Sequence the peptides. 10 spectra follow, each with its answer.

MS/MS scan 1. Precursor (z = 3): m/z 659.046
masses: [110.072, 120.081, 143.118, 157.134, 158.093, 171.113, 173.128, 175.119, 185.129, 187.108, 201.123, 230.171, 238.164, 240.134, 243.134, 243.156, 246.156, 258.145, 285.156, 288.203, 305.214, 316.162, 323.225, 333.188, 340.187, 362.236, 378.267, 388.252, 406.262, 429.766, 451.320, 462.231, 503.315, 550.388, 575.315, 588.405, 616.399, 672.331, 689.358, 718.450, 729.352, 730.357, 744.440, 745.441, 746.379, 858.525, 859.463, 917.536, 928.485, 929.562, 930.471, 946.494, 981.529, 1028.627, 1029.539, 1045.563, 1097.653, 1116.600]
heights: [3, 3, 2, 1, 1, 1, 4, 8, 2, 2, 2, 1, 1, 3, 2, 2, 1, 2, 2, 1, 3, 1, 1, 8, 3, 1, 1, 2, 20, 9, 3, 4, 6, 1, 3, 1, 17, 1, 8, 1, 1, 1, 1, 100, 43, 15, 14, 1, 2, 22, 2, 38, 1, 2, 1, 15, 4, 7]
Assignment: [TMTpro]-TPLELAVSLGNLESAR picked at isotope +1
P(correct): 99%
Other candidates: none
PTMs: a TMTpro tag on the N-terminus
Annotation: 143.118 is int(AV-CO), 157.134 is int(LA-CO), 158.093 is y1-NH3, 171.113 is int(AV), 173.128 is int(SL-CO), 175.119 is y1, 185.129 is int(LA), 187.108 is int(VS), 201.123 is int(SL), 240.134 is int(AVS-H2O), 243.134 is int(LE), 246.156 is y2, 258.145 is int(AVS), 285.156 is int(LGN), 305.214 is tag ion, 316.162 is y3-NH3, 333.188 is y3, 340.187 is int(PLE), 378.267 is a1, 406.262 is b1, 462.231 is y4, 503.315 is b2, 575.315 is y5, 588.405 is a3, 616.399 is b3, 672.331 is y6-NH3, 689.358 is y6, 729.352 is y7-NH3, 730.357 is y7-NH3 M+1, 745.441 is b4, 746.379 is y7, 858.525 is b5, 859.463 is y8, 928.485 is y9-H2O, 929.562 is b6, 946.494 is y9, 1028.627 is b7, 1045.563 is y10, 1097.653 is b8-H2O, 1116.600 is y11

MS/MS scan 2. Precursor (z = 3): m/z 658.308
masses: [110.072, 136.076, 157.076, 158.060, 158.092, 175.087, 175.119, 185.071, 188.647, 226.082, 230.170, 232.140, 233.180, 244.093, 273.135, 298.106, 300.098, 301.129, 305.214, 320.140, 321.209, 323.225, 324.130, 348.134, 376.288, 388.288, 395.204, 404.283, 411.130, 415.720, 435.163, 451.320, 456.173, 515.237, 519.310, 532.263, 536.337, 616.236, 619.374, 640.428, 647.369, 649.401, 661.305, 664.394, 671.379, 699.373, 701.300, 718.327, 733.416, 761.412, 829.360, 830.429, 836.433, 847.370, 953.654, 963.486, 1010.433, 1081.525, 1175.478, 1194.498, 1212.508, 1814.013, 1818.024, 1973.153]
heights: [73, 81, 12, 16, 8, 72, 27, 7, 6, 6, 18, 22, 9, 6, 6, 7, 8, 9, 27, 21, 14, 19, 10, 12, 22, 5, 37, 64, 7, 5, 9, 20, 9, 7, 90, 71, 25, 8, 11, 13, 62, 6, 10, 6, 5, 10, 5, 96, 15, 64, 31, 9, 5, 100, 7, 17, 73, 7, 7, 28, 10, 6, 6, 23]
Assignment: [TMTpro]-VDQNW[Oxidation]YEGEHYGR
P(correct): 90%
Other candidates: none
PTMs: a TMTpro tag on the N-terminus and oxidation on W5
Annotation: 110.072 is immonium H, 136.076 is immonium Y, 158.092 is y1-NH3, 175.119 is y1, 232.140 is y2, 244.093 is int(DQ), 273.135 is int(HY-CO), 301.129 is int(HY), 305.214 is tag ion, 324.130 is int(GEH), 376.288 is a1, 395.204 is y3, 404.283 is b1, 515.237 is y4-NH3, 519.310 is b2, 532.263 is y4, 619.374 is a3, 647.369 is b3, 661.305 is y5, 701.300 is y6-NH3, 718.327 is y6, 733.416 is a4, 761.412 is b4, 829.360 is y7-H2O, 847.370 is y7, 963.486 is b5, 1010.433 is y8, 1194.498 is y9-H2O, 1212.508 is y9

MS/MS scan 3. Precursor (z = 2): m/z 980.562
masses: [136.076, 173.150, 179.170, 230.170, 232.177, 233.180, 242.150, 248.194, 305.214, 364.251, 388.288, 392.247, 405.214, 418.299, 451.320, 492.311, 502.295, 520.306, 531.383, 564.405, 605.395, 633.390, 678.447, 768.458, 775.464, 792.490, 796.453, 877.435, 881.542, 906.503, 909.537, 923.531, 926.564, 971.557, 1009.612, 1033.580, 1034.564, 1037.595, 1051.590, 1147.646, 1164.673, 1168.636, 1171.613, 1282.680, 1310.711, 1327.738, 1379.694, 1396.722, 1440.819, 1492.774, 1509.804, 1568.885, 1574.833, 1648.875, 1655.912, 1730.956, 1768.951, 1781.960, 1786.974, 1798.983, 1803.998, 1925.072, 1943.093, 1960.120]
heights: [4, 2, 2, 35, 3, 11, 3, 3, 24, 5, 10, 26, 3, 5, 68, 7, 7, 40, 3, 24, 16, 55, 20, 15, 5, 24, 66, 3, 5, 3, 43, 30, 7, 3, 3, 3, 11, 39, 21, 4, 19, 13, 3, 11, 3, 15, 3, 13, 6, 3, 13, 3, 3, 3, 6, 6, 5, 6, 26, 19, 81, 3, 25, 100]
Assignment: [TMTpro]-SQLYLQMNNLK[TMTpro]
P(correct): 99%
Other candidates: none
PTMs: a TMTpro tag on the N-terminus and a TMTpro tag on K11
Annotation: 136.076 is immonium Y, 242.150 is int(QL), 305.214 is tag ion, 364.251 is a1, 392.247 is b1, 405.214 is int(QLY), 451.320 is y1, 492.311 is a2, 502.295 is b2-H2O, 520.306 is b2, 564.405 is y2, 605.395 is a3, 633.390 is b3, 678.447 is y3, 768.458 is a4, 775.464 is y4-NH3, 792.490 is y4, 796.453 is b4, 881.542 is a5, 906.503 is y5-NH3, 909.537 is b5, 923.531 is y5, 971.557 is precursor-H2O 2+, 1034.564 is y6-NH3, 1037.595 is b6, 1051.590 is y6, 1147.646 is y7-NH3, 1164.673 is y7, 1168.636 is b7, 1282.680 is b8, 1310.711 is y8-NH3, 1327.738 is y8, 1379.694 is b9-NH3, 1396.722 is b9, 1440.819 is y9, 1492.774 is b10-NH3, 1509.804 is b10, 1568.885 is y10, 1960.120 is precursor

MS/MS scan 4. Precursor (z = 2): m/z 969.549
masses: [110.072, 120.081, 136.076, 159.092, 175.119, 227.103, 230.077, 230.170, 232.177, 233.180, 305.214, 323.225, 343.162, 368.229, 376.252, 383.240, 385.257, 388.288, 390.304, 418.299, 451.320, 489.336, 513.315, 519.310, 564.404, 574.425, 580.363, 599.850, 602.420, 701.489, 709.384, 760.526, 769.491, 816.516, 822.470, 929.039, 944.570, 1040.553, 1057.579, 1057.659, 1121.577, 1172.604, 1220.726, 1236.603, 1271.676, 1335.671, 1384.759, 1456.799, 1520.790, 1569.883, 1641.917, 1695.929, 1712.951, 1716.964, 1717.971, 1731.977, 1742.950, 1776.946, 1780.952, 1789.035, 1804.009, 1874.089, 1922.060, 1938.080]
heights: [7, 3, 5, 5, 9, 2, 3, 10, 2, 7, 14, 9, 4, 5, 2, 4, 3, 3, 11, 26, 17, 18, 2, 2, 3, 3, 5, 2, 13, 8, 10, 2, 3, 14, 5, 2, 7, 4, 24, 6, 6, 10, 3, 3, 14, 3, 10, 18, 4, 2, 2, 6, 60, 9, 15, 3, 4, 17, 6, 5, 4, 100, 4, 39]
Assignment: [TMTpro]-LAIVDQLYGM[Oxidation]QPLR picked at isotope +1
P(correct): 99%
Other candidates: none
PTMs: a TMTpro tag on the N-terminus and oxidation on M10
Annotation: 136.076 is immonium Y, 175.119 is y1, 305.214 is tag ion, 343.162 is int(VDQ), 368.229 is y3-NH3, 385.257 is y3, 390.304 is a1, 418.299 is b1, 489.336 is b2, 513.315 is y4, 574.425 is a3, 602.420 is b3, 701.489 is b4, 816.516 is b5, 944.570 is b6, 1057.579 is y9-CH4SO, 1057.659 is b7, 1121.577 is y9, 1172.604 is y10-CH4SO, 1220.726 is b8, 1236.603 is y10, 1271.676 is y11-CH4SO, 1335.671 is y11, 1384.759 is y12-CH4SO

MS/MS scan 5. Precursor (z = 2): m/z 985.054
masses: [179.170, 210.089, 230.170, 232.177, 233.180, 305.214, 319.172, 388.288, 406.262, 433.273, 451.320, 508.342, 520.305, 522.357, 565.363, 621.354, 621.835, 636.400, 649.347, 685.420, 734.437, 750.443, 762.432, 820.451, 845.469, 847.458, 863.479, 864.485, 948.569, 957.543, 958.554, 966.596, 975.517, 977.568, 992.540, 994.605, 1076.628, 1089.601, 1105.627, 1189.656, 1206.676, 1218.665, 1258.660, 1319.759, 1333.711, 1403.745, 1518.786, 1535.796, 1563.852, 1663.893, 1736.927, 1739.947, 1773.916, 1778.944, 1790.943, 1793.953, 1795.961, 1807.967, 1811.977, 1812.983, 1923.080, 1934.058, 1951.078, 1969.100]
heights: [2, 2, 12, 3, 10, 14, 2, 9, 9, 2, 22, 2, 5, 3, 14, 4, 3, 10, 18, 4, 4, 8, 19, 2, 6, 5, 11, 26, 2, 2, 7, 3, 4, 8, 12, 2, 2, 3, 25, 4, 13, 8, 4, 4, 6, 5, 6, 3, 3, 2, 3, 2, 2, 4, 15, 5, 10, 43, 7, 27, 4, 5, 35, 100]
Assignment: [TMTpro]-TNELTLQNNANK[TMTpro] picked at isotope +1
P(correct): 99%
Other candidates: none
PTMs: a TMTpro tag on the N-terminus and a TMTpro tag on K12
Annotation: 305.214 is tag ion, 406.262 is b1, 451.320 is y1, 520.305 is b2, 565.363 is y2, 621.354 is a3, 636.400 is y3, 649.347 is b3, 734.437 is a4, 750.443 is y4, 762.432 is b4, 845.469 is b5-H2O, 847.458 is y5-NH3, 863.479 is b5, 864.485 is y5, 958.554 is b6-H2O, 975.517 is y6-NH3, 992.540 is y6, 1105.627 is y7, 1189.656 is y8-NH3, 1206.676 is y8, 1218.665 is b8, 1319.759 is y9, 1403.745 is b10

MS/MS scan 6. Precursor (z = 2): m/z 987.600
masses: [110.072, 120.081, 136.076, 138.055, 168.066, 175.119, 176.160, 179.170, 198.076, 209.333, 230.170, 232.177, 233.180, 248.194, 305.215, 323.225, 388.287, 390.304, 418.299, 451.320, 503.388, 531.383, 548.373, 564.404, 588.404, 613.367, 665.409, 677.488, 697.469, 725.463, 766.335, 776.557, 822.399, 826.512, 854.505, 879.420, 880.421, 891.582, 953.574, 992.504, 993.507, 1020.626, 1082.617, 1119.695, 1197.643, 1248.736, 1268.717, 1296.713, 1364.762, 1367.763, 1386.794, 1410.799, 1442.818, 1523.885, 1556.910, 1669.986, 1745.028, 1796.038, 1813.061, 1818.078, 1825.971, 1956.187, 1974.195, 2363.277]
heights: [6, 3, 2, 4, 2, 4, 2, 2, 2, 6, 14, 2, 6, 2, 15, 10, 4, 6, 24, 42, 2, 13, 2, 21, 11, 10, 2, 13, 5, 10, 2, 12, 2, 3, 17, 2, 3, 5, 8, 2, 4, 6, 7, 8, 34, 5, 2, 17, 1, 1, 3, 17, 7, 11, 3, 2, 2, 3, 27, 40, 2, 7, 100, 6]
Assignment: [TMTpro]-LLGHEVEDVIIK[TMTpro] picked at isotope +1
P(correct): 99%
Other candidates: none
PTMs: a TMTpro tag on the N-terminus and a TMTpro tag on K12
Annotation: 110.072 is immonium H, 305.215 is tag ion, 390.304 is a1, 418.299 is b1, 451.320 is y1, 503.388 is a2, 531.383 is b2, 564.404 is y2, 588.404 is b3, 677.488 is y3, 697.469 is a4, 725.463 is b4, 776.557 is y4, 826.512 is a5, 854.505 is b5, 891.582 is y5, 953.574 is b6, 1020.626 is y6, 1082.617 is b7, 1119.695 is y7, 1197.643 is b8, 1248.736 is y8, 1268.717 is a9, 1296.713 is b9, 1442.818 is y10

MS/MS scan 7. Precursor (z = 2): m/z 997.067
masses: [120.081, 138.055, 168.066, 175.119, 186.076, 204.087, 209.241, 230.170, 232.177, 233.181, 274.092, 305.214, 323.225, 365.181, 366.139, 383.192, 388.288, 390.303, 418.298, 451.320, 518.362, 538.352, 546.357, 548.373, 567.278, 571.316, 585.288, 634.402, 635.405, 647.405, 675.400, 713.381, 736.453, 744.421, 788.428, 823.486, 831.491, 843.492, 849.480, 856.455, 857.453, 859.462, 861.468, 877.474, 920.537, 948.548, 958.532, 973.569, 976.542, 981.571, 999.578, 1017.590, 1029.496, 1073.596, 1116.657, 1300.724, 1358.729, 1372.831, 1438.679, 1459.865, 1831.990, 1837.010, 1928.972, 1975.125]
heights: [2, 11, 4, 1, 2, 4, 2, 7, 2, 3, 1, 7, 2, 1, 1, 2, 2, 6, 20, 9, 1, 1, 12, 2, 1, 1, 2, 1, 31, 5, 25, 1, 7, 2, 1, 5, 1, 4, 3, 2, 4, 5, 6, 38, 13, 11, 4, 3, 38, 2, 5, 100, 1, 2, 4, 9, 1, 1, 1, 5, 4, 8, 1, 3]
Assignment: [TMTpro]-IQEW[Oxidation]VPPSTPSK[TMTpro]
P(correct): 90%
Other candidates: none
PTMs: a TMTpro tag on the N-terminus, oxidation on W4 and a TMTpro tag on K12
Annotation: 305.214 is tag ion, 383.192 is int(PPST), 390.303 is a1, 418.298 is b1, 451.320 is y1, 518.362 is a2, 538.352 is y2, 546.357 is b2, 567.278 is int(PPSTPS), 635.405 is y3, 647.405 is a3, 675.400 is b3, 736.453 is y4, 788.428 is y11 2+, 823.486 is y5, 849.480 is a4, 859.462 is b4-H2O, 877.474 is b4, 920.537 is y6, 948.548 is a5, 958.532 is b5-H2O, 976.542 is b5, 999.578 is y7-H2O, 1017.590 is y7, 1073.596 is b6, 1116.657 is y8, 1300.724 is y9-H2O, 1358.729 is b9

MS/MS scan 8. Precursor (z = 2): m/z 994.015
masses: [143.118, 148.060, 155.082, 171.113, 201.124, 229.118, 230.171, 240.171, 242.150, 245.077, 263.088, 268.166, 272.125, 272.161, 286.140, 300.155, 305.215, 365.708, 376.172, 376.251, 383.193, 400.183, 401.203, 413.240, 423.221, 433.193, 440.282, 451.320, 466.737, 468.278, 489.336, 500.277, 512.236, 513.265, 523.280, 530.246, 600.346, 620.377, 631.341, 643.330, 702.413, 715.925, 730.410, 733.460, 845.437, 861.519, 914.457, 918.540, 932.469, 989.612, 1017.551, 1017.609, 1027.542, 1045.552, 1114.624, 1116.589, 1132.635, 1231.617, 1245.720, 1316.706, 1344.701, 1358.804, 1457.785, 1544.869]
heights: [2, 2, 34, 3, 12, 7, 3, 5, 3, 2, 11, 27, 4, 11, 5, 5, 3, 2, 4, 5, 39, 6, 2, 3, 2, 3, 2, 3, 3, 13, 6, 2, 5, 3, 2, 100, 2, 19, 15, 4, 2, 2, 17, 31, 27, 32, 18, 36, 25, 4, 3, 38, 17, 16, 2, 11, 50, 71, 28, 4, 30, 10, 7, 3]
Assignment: [TMTpro]-YYVDSIADLIPGLDE
P(correct): 99%
Other candidates: none
PTMs: a TMTpro tag on the N-terminus
Annotation: 143.118 is int(GL-CO), 148.060 is y1, 155.082 is int(PG), 171.113 is int(GL), 201.124 is int(SI), 229.118 is int(DL), 245.077 is y2-H2O, 263.088 is y2, 268.166 is int(IPG), 272.161 is int(SIA), 286.140 is int(GLD), 300.155 is int(IAD), 305.215 is tag ion, 376.172 is y3, 383.193 is int(PGLD), 413.240 is int(IADL), 433.193 is y4, 440.282 is a1, 468.278 is b1, 512.236 is y5-H2O, 530.246 is y5, 631.341 is b2, 643.330 is y6, 702.413 is a3, 730.410 is b3, 845.437 is b4, 914.457 is b5-H2O, 932.469 is b5, 1027.542 is b6-H2O, 1045.552 is b6, 1116.589 is b7, 1231.617 is b8, 1316.706 is a9, 1344.701 is b9, 1457.785 is b10

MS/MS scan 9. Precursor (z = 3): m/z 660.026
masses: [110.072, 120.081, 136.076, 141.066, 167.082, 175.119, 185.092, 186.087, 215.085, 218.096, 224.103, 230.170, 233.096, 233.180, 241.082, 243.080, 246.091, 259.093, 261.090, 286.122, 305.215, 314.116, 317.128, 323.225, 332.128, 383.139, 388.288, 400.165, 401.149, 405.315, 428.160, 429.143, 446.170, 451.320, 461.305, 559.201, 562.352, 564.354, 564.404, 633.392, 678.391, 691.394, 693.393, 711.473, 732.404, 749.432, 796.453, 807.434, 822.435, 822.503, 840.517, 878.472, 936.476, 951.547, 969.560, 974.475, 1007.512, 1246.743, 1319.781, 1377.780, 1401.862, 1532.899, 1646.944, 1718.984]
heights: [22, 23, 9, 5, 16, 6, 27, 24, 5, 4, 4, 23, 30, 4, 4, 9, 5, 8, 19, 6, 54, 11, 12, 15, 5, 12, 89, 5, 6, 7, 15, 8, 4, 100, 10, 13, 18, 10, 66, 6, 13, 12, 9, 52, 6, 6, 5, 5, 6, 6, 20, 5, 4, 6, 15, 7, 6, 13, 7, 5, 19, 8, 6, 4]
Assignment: EMANMK[TMTpro]EEFLK[TMTpro]
P(correct): 99%
Other candidates: none
PTMs: a TMTpro tag on K6 and a TMTpro tag on K11
Annotation: 120.081 is immonium F, 186.087 is int(AN), 218.096 is int(NM-CO), 233.096 is a2, 241.082 is int(EE-H2O), 243.080 is b2-H2O, 246.091 is int(NM), 259.093 is int(EE), 261.090 is b2, 305.215 is tag ion, 314.116 is b3-H2O, 317.128 is int(MAN), 332.128 is b3, 428.160 is b4-H2O, 429.143 is b4-NH3, 446.170 is b4, 451.320 is y1, 559.201 is b5-H2O, 562.352 is int(K[TMTpro]E), 564.354 is int(MK[TMTpro]), 564.404 is y2, 678.391 is int(NMK[TMTpro]), 691.394 is int(K[TMTpro]EE), 693.393 is int(MK[TMTpro]E), 711.473 is y3, 749.432 is int(ANMK[TMTpro]), 807.434 is int(NMK[TMTpro]E), 822.435 is int(MK[TMTpro]EE), 822.503 is y4-H2O, 840.517 is y4, 951.547 is y5-H2O, 969.560 is y5, 1401.862 is y6, 1532.899 is y7, 1646.944 is y8

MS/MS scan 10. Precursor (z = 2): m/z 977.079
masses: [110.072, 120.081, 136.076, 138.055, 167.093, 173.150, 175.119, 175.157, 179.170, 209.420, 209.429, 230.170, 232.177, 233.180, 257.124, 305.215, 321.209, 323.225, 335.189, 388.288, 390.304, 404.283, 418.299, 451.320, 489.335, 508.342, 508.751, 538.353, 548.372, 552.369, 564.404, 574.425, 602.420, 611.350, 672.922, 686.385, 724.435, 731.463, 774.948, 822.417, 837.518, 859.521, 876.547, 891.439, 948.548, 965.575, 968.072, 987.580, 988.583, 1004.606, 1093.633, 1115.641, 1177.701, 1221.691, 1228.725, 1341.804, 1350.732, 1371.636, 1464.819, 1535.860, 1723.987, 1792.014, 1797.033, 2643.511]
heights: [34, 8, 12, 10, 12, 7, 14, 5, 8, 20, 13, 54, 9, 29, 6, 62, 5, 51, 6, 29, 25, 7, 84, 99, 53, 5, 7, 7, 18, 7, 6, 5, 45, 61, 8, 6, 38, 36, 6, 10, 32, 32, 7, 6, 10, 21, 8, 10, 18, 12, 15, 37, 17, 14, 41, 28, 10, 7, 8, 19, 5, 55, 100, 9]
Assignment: [TMTpro]-LALEQQQLLC[Carbamidomethyl]K[TMTpro] picked at isotope +1
P(correct): 99%
Other candidates: none
PTMs: a TMTpro tag on the N-terminus, carbamidomethylation on C10 and a TMTpro tag on K11
Annotation: 257.124 is int(QQ), 305.215 is tag ion, 390.304 is a1, 418.299 is b1, 451.320 is y1, 489.335 is b2, 574.425 is a3, 602.420 is b3, 611.350 is y2, 724.435 is y3, 731.463 is b4, 837.518 is y4, 859.521 is b5, 948.548 is y5-NH3, 965.575 is y5, 968.072 is precursor-NH3 2+, 987.580 is b6, 988.583 is b6 M+1, 1093.633 is y6, 1115.641 is b7, 1221.691 is y7, 1228.725 is b8, 1341.804 is b9, 1350.732 is y8

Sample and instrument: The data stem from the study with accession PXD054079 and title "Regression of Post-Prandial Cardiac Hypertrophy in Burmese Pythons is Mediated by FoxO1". The biological source of the sample is Python bivittatus. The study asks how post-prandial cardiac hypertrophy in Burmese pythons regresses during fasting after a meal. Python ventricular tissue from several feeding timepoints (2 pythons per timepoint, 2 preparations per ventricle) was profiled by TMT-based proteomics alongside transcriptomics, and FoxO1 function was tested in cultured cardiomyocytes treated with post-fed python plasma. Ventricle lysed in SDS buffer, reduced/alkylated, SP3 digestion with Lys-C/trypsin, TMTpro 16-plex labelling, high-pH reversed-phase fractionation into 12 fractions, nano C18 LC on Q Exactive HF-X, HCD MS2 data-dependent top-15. The digest was prepared with trypsin. Acquisition instrument: Q Exactive HF-X. These are deconvoluted peaks, so an ion of higher charge, the precursor included, can appear at its 1+ m/z.